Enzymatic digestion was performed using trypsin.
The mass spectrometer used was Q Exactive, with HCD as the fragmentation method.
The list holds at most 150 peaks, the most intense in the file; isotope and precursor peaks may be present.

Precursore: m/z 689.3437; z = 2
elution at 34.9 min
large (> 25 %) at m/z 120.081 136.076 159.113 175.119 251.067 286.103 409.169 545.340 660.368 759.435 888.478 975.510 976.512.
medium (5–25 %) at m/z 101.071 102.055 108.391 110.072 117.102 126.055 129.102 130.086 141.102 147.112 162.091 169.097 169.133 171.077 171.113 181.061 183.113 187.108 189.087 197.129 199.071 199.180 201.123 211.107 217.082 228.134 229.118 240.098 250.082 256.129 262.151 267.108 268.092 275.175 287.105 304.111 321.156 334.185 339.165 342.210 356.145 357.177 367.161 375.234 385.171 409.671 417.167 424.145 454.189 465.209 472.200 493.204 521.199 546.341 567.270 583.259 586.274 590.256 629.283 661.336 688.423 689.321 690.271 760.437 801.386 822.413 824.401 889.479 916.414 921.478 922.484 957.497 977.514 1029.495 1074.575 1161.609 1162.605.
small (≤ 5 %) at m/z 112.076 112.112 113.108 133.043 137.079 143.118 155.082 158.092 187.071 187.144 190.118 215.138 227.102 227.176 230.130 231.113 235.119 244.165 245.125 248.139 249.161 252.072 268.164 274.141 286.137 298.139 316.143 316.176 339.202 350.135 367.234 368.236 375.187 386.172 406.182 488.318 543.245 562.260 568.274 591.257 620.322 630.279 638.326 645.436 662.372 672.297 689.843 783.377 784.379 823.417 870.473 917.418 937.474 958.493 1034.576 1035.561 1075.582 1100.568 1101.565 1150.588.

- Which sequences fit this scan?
  1. ESSVSEVDGLLSR	99%

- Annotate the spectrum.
  102.055 a(1)
158.092 y(1)-NH3
175.119 y(1)
189.087 a(2)
199.071 b(2)-H2O
217.082 b(2)
245.125 y(2)-NH3
256.129 int SSV-H2O
262.151 y(2)
274.141 int SSV
286.103 b(3)-H2O
286.137 int DGL
287.105 b(3)-H2O isotope
304.111 b(3)
375.234 y(3)
385.171 b(4)-H2O
386.172 b(4)-H2O isotope
472.200 b(5)-H2O
488.318 y(4)
545.340 y(5)
546.341 y(5) isotope
660.368 y(6)
759.435 y(7)
760.437 y(7) isotope
870.473 y(8)-H2O
888.478 y(8)
889.479 y(8) isotope
957.497 y(9)-H2O
958.493 y(9)-H2O isotope
975.510 y(9)
976.512 y(9) isotope
977.514 y(9) 2nd isotope
1074.575 y(10)
1075.582 y(10) isotope
1161.609 y(11)
1162.605 y(11) isotope

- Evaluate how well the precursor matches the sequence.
  The calculated m/z comes out at 689.3464, for an error of -4.0 ppm.

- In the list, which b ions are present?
  b2 and b3.

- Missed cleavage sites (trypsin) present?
  None were missed.